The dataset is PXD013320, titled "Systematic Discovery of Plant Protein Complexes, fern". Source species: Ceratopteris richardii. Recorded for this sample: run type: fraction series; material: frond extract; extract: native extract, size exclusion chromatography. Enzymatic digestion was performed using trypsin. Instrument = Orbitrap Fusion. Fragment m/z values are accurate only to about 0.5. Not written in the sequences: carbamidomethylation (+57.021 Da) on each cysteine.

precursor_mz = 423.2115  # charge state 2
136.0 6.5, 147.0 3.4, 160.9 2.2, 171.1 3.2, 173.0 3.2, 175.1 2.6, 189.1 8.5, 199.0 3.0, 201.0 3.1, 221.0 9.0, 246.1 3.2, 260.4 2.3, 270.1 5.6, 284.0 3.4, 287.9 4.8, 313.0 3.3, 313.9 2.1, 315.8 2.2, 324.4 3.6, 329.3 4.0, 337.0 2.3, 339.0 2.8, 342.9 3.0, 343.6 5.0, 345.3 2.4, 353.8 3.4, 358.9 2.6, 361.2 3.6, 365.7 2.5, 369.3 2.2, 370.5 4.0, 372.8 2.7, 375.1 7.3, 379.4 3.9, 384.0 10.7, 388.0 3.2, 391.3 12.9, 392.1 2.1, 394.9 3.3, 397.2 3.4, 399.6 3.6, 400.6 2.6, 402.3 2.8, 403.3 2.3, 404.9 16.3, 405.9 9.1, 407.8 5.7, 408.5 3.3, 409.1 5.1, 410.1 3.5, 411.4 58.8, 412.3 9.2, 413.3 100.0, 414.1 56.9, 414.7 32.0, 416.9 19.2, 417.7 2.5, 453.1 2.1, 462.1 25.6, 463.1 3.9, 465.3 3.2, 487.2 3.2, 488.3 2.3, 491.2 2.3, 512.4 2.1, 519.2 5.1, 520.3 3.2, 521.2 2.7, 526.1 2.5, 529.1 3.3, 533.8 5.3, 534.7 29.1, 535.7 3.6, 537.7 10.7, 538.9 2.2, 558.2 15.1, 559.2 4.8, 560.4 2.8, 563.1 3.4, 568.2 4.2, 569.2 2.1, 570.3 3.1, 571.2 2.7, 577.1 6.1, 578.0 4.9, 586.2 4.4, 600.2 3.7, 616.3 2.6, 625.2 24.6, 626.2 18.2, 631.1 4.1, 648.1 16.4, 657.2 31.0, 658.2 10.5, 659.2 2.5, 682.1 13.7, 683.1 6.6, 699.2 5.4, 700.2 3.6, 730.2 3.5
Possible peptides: {"YGYSSLR": 0.98}
Modifications: none
Elemental formula: C38H56N10O12
Matched intensity: 15%
Bond coverage: 5 of 6
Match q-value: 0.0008
Measured neutral mass: 844.408 Da
Order taken from the database: L6-R7
Marked peaks:
m/z 221.0: b2
m/z 375.1: y3
m/z 384.0: b3
m/z 462.1: y4
m/z 463.1: y4 isotope
m/z 558.2: b5
m/z 559.2: b5 isotope
m/z 625.2: y5
m/z 682.1: y6
m/z 683.1: y6 isotope